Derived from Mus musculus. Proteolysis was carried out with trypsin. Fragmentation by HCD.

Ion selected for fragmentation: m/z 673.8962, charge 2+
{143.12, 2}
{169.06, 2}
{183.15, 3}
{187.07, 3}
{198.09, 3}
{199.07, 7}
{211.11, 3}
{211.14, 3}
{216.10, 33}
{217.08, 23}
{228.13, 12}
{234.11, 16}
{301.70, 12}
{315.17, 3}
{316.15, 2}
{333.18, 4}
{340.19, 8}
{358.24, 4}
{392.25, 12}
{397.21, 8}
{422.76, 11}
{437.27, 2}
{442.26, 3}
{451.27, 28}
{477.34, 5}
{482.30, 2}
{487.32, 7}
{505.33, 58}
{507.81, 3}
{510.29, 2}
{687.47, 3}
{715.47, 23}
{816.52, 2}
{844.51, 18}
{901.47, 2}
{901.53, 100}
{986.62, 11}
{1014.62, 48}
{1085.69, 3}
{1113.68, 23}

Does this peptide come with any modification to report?
Yes. Modification(s): a TMTpro tag on the N-terminus.

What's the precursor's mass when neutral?
A neutral mass of 1345.778 Da follows from (m/z − 1.00728) × 2.

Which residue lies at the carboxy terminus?
Serine, S.

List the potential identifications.
1. [TMTpro]-SIPLEGLVQS (confidence 0.99)

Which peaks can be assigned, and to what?
int. EG-H2O (169.06); int. IP-CO (183.15); int. EG (187.07); int. IP (211.14); y2-H2O (216.10); y2-NH3 (217.08); int. VQ (228.13); y2 (234.11); y3-H2O (315.17); y3-NH3 (316.15); y3 (333.18); int. PLE (340.19); b1 (392.25); int. PLEG (397.21); a2 (477.34); b2-H2O (487.32); b2 (505.33); int. PLEGL (510.29); a4 (687.47); b4 (715.47); a5 (816.52); b5 (844.51); b6 (901.53); a7 (986.62); b7 (1014.62); a8 (1085.69); b8 (1113.68)

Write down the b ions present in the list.
b1, b2, b4, b5, b6, b7 and b8.